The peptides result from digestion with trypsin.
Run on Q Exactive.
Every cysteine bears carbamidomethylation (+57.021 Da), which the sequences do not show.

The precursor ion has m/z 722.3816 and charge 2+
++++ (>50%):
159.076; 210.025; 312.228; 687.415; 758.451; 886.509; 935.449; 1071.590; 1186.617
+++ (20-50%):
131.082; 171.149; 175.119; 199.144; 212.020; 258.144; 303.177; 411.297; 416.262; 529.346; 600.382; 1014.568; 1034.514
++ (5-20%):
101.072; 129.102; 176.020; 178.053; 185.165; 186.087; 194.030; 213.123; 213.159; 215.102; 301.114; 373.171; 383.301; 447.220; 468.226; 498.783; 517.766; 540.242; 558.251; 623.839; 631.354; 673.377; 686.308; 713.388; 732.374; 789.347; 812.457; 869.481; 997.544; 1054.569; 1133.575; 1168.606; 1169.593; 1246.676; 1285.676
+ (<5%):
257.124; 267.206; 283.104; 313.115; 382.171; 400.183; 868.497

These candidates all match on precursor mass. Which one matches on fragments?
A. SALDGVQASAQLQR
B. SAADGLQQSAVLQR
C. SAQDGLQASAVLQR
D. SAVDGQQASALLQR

D
Matched b and y fragment ions: 5 for A, 5 for B, 5 for C and 17 for D.

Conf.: 99%
Labelled peaks: 758.451 (y(7)), 886.509 (y(8)), 1186.617 (y(11)), 687.415 (y(6)), 159.076 (b(2)), 1071.590 (y(10)), 416.262 (y(3)), 175.119 (y(1)), 600.382 (y(5)), 529.346 (y(4)), 131.082 (a(2)), 303.177 (y(2)), 1014.568 (y(9)), 258.144 (b(3)), 373.171 (b(4)), 869.481 (y(8)-NH3), 301.114 (internal DGQ), 1169.593 (y(11)-NH3), 215.102 (internal VD), 498.783 (y(9)-H2O²⁺), 1054.569 (y(10)-NH3), 997.544 (y(9)-NH3), 1168.606 (y(11)-H2O), 540.242 (b(6)-H2O), 1285.676 (y(12)), 186.087 (internal GQ), 686.308 (b(7)), 101.072 (Imm-Q), 558.251 (b(6)), 400.183 (internal VDGQ), 257.124 (internal QQ), 868.497 (y(8)-H2O)
Likely also present: VVLVVPDKMSTEK, charge 2, m/z 722.91; its peaks: 199.144 (b(2)), 312.228 (b(3)), 411.297 (b(4)), 935.449 (y(8)), 1034.514 (y(9)), 1246.676 (y(11))